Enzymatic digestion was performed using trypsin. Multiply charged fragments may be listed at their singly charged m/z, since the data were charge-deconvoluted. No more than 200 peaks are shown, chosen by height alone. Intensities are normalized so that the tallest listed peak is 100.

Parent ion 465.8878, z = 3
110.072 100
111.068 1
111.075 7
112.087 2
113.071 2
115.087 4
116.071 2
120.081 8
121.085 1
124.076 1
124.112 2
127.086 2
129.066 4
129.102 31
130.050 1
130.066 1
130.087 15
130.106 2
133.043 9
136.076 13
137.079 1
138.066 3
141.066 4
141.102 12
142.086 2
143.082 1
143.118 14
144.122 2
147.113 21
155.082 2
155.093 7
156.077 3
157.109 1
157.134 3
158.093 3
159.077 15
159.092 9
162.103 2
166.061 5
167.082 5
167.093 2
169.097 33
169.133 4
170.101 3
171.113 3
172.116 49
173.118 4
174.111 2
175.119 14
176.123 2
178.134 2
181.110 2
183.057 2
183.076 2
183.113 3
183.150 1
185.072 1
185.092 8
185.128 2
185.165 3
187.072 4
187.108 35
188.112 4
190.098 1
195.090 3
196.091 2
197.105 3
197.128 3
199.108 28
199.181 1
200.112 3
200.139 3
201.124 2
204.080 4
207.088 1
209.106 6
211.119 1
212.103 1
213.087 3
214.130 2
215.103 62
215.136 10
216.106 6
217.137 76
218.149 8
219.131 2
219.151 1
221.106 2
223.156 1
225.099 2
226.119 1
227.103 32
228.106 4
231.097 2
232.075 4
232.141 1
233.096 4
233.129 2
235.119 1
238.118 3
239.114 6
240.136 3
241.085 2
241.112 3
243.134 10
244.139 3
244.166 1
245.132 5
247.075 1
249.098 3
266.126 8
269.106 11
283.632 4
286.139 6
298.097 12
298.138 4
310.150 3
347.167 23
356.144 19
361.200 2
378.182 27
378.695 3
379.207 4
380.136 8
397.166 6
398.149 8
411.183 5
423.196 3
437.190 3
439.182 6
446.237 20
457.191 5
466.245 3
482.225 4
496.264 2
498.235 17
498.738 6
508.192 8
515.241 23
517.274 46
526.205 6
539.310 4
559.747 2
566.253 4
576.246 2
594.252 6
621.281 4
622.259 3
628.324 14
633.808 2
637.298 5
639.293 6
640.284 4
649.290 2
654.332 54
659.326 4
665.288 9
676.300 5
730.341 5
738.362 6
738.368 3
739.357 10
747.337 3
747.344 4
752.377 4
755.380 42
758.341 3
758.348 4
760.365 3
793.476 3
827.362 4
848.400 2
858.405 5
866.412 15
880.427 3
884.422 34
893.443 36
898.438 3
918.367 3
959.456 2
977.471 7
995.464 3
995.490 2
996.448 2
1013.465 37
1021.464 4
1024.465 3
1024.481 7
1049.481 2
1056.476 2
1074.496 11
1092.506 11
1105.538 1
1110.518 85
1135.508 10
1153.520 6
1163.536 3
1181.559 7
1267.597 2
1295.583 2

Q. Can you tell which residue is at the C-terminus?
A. It is aspartate (D).

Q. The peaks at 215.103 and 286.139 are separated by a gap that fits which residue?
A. A residue mass of 71.037, that of alanine (A), matches the observed gap of 71.036.

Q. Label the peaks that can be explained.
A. 110.072 is H immonium, 1110.518 is y10, 215.103 is b2, 654.332 is y6, 517.274 is y5, 755.380 is y7, 1013.465 is y9, 187.108 is a2, 884.422 is y8, 169.097 is int AP, 227.103 is int PE, 199.108 is int PE-CO, 347.167 is y3, 446.237 is y4, 356.144 is int PEE, 498.235 is y9-H2O^2, 866.412 is y8-H2O, 159.077 is int DA-CO, 143.118 is int AV-CO, 141.102 is int AP-CO, 1092.506 is y10-H2O, 665.288 is int PEETHA, 111.075 is H immonium+i, 1181.559 is y11, 286.139 is b3, 594.252 is int PEETH, 239.114 is int TH, 498.738 is y9-H2O^2+i, 216.106 is b2+i, 457.191 is int PEET, 640.284 is y12-NH3^2, 298.138 is int APE, 187.072 is int DA, 188.112 is a2+i, 228.106 is int PE+i, 1163.536 is y11-H2O, 995.464 is y9-H2O, 310.150 is int THA, 171.113 is int AV, 170.101 is int AP+i, 213.087 is int ET-H2O, 200.112 is int PE-CO+i, 231.097 is int ET, 112.087 is R-NH3 immonium, 1049.481 is b10, 221.106 is int TH-H2O, 144.122 is int AV-CO+i, 214.130 is int GR, 211.119 is int TH-CO

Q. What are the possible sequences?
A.
  VDAPEETHAVGRD (confidence 99%)

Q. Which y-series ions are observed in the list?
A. y3, y4, y5, y6, y7, y8, y9, y10 and y11.

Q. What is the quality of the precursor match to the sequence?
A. Against the calculated m/z of 465.8882, the error is -0.8 ppm.

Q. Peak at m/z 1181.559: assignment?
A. The peak at m/z 1181.559 comes from y11, that is, the last 11 residues (APEETHAVGRD), charge 1+.